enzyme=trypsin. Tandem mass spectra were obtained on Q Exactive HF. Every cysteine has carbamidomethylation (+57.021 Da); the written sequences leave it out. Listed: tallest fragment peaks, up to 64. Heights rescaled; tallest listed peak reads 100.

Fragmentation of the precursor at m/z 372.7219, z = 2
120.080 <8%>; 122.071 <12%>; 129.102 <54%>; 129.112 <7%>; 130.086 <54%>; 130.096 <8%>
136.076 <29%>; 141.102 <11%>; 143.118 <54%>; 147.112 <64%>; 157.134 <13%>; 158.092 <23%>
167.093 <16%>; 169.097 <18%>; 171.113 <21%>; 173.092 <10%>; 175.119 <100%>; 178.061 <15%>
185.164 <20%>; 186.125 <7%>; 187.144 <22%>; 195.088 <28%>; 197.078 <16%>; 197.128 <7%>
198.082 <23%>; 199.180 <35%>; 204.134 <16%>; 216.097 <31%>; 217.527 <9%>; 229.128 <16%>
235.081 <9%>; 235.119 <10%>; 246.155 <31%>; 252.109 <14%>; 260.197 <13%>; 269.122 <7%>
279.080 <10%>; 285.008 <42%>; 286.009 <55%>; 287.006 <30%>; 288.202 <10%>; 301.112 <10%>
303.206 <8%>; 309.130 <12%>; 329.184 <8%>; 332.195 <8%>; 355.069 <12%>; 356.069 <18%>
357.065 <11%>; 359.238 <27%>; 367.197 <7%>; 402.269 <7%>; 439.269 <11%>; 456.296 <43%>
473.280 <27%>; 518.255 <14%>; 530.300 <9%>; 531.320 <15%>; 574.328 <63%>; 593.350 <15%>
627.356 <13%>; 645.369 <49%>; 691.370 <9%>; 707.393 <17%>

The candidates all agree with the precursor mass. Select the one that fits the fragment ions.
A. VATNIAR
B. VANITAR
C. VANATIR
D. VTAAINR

A: VATNIAR. Matched b and y ion counts: 7 for A, 5 for B, 5 for C and 3 for D.

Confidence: 0.99
Peak assignments:
* 175.119 = y1
* 246.155 = y2
* 359.238 = y3
* 473.280 = y4
* 574.328 = y5
* 645.369 = y6
* 171.113 = b2
* 158.092 = y1-NH3
* 229.128 = y2-NH3
* 627.356 = y6-H2O
* 143.118 = a2
* 129.112 = imm R